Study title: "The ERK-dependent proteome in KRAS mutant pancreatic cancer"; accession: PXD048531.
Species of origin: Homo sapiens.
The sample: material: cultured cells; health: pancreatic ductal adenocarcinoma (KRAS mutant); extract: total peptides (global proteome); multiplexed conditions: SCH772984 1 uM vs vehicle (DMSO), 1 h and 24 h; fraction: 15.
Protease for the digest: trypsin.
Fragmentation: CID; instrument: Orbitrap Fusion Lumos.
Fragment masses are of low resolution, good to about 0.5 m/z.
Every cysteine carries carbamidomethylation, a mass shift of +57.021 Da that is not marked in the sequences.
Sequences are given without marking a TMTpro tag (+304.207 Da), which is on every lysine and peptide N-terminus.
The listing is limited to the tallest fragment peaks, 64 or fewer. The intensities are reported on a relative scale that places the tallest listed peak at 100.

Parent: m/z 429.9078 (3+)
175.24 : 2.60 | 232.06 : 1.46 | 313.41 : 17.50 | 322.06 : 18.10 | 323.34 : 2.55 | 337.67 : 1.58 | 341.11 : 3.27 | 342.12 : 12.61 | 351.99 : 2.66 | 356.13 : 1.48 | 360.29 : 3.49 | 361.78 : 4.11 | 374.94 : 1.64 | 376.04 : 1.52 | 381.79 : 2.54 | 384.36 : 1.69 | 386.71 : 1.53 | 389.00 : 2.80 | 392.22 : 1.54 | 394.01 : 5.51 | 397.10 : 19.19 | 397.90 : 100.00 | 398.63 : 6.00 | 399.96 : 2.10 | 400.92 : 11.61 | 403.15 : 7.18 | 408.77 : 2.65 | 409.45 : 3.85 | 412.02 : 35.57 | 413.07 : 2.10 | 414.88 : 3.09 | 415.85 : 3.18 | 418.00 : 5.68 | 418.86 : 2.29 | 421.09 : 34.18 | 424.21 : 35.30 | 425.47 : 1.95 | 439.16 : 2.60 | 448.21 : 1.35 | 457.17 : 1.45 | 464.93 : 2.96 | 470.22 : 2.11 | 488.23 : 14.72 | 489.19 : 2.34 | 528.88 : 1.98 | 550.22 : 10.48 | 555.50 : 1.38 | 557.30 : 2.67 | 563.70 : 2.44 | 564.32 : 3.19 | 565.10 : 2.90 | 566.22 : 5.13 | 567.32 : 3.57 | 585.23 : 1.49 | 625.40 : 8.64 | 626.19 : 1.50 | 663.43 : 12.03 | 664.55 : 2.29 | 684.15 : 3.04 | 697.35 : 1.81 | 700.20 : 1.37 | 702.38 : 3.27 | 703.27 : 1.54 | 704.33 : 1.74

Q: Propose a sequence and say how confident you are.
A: SSAIHQQGR
Estimated confidence: high

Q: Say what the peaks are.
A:
  175.24 y1
  313.41 y5^2+
  342.12 y3-18
  360.29 y3
  400.92 b5^2+
  424.21 precursor-18^3+
  464.93 b6^2+
  488.23 y4
  489.19 y4 isotope
  550.22 b3
  557.30 b8^2+
  625.40 y5
  663.43 b4
  664.55 b4 isotope

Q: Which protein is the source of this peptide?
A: Ectopic P granules protein 5 homolog (EPG5, Q9HCE0), residues 409 to 417.

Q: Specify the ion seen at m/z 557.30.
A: Identity of m/z 557.30: b8^2+ - the first 8 residues (SSAIHQQG), charge 2+.